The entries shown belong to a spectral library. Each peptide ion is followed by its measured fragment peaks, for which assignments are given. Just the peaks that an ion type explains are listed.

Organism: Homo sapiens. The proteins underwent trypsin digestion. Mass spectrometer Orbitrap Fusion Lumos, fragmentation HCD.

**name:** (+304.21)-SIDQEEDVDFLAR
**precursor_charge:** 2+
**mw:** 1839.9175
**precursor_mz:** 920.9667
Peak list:
- 120.08=5 "immonium F"
- 158.09=3 "y1-NH3"
- 175.12=25 "y1"
- 229.13=6 "y2-NH3"
- 246.16=4 "y2"
- 305.21=6 "intact tag"
- 342.21=3 "y3-NH3"
- 359.24=6 "y3"
- 374.12=2 "internal-EED"
- 392.25=21 "b1"
- 477.34=3 "a2"
- 487.32=2 "b2-H2O"
- 489.28=2 "y4-NH3"
- 505.33=10 "b2"
- 506.31=100 "y4"
- 604.31=3 "y5-NH3"
- 620.36=36 "b3"
- 621.33=7 "y5"
- 720.40=57 "y6"
- 748.42=12 "b4"
- 817.42=2 "y7-H2O"
- 818.40=3 "y7-NH3"
- 835.43=13 "y7"
- 877.46=12 "b5"
- 911.96=11 "precursor-H2O^2"
- 964.47=13 "y8"
- 1006.50=9 "b6"
- 1093.51=6 "y9"
- 1121.53=26 "b7"
- 1203.56=11 "b8-NH3"
- 1204.55=17 "y10-NH3"
- 1220.60=5 "b8"
- 1221.57=53 "y10"
- 1318.59=2 "b9-NH3"
- 1319.58=3 "y11-NH3"
- 1335.62=27 "b9"
- 1336.60=19 "y11"
- 1449.68=11 "y12"
- 1482.69=6 "b10"
- 1595.78=3 "b11"
//
Estimated confidence: confident

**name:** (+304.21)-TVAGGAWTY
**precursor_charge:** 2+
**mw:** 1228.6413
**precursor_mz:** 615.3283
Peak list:
- 136.08=6 "immonium Y"
- 159.09=68 "immonium W"
- 182.08=12 "y1"
- 258.12=2 "internal-AW"
- 260.14=3 "internal-WT-CO"
- 265.12=5 "y2-H2O"
- 283.13=26 "y2"
- 288.13=4 "internal-WT"
- 305.21=2 "intact tag"
- 406.26=12 "b1"
- 451.20=2 "y3-H2O"
- 477.34=2 "a2"
- 487.32=3 "b2-H2O"
- 505.33=18 "b2"
- 548.37=2 "a3"
- 576.37=18 "b3"
- 633.39=11 "b4"
- 662.42=2 "a5"
- 690.41=55 "b5"
- 733.45=23 "a6"
- 761.45=100 "b6"
- 919.53=12 "a7"
- 947.53=7 "b7"
//
Estimated confidence: confident